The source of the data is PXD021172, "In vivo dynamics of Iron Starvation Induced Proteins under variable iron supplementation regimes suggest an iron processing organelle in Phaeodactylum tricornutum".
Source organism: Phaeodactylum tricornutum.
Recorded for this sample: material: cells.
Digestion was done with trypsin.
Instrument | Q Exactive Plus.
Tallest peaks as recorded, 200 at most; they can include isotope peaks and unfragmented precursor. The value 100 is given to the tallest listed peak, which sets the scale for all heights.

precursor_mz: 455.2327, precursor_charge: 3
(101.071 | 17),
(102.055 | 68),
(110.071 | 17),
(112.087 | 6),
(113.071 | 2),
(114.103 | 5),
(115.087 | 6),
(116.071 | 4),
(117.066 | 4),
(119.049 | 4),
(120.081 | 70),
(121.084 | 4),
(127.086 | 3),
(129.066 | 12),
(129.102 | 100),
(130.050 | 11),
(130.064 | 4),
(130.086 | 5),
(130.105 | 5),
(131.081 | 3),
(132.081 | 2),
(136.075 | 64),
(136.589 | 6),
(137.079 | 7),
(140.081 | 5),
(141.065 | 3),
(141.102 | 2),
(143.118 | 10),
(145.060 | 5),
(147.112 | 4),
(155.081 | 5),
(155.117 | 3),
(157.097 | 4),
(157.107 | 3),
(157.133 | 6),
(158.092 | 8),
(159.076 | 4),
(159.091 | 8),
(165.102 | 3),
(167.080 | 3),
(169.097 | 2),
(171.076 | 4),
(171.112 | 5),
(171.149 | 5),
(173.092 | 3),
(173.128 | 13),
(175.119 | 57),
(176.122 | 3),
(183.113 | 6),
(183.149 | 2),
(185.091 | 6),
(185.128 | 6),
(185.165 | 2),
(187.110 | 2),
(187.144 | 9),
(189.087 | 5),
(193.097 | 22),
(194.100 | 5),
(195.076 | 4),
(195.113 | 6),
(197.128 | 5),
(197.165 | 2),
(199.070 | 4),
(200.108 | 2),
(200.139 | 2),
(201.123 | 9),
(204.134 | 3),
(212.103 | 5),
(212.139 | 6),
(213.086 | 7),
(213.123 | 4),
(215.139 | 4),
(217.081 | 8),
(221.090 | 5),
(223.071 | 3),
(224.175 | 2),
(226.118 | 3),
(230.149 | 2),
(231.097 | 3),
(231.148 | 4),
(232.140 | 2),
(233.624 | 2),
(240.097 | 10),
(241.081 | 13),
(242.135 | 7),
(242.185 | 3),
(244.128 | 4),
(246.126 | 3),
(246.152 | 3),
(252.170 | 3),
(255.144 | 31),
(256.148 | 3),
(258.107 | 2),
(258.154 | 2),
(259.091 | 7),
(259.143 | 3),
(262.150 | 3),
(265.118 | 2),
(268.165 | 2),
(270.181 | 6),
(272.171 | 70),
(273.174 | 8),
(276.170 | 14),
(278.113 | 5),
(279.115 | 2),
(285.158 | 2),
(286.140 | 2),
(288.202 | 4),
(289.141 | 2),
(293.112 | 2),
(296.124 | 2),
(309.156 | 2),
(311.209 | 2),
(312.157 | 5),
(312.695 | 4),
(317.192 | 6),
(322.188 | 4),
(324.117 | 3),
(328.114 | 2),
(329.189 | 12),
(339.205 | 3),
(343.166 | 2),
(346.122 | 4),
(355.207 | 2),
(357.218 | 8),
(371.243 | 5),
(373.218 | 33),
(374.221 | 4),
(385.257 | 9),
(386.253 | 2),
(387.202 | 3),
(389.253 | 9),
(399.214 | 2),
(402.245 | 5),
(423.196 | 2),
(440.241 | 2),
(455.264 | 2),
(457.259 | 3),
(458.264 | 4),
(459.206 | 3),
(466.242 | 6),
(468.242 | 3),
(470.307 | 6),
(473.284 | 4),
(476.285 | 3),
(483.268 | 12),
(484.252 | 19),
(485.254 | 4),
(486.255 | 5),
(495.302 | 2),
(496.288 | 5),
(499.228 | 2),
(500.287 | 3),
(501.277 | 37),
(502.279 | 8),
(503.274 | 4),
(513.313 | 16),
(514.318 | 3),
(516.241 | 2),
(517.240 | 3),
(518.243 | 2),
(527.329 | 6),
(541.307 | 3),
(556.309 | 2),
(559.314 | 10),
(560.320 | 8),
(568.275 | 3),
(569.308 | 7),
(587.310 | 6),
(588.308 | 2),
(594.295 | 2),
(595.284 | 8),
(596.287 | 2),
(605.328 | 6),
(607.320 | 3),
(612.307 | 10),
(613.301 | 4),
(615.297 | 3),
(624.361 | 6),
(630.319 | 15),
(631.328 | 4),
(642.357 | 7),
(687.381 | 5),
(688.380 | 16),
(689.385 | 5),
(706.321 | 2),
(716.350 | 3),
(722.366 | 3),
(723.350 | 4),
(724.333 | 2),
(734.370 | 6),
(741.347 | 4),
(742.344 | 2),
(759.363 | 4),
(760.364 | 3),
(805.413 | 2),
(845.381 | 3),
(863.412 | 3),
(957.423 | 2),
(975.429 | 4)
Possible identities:
1. FKLSEEEQTPR, very strong
PTMs: none
Elemental formula: C59H94N16O21
Error: -1.2 ppm
Order taken from the database: F1-K2
Fragment assignments:
175.12 → y1
272.17 → y2
136.59 → y2 2+
373.22 → y3
187.11 → y3 2+
501.28 → y4
630.32 → y5
759.36 → y6
975.43 → y8
276.17 → b2
389.25 → b3
476.29 → b4
605.33 → b5
734.37 → b6
863.41 → b7
595.28 → b10 2+
157.11 → y1-H2O
158.09 → y1-NH3
255.14 → y2-NH3
355.21 → y3-H2O
483.27 → y4-H2O
484.25 → y4-NH3
242.14 → y4-H2O 2+
612.31 → y5-H2O
741.35 → y6-H2O
957.42 → y8-H2O
259.14 → b2-NH3
371.24 → b3-H2O
328.11 → internal-SEE-H2O
346.12 → internal-SEE
459.21 → internal-LSEE
101.07 → imm Q
102.06 → imm E
112.09 → imm R-NH3
120.08 → imm F
121.08 → imm F isotope
176.12 → y1 isotope
256.15 → y2-NH3 isotope
273.17 → y2 isotope
374.22 → y3 isotope
485.25 → y4-NH3 isotope
502.28 → y4 isotope
631.33 → y5 isotope
742.34 → y6-H2O isotope
760.36 → y6 isotope